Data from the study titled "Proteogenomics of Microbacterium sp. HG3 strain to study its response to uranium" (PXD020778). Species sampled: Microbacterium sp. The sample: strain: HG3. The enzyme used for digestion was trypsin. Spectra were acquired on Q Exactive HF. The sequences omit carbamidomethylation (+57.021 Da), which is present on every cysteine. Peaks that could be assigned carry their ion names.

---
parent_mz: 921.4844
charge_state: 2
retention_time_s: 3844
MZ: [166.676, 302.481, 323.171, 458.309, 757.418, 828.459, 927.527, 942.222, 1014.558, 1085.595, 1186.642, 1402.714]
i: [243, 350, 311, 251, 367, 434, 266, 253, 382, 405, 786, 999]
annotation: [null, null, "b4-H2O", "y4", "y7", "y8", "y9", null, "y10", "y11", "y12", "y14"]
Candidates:
* GPSVVDTTASVAPSDLVAR | very likely
Modified residues: none; Chemical formula: C78H132N22O29; Calculated monoisotopic mass: 1840.9531 Da; Matched intensity: 83%; Neutral mass: 1840.954 Da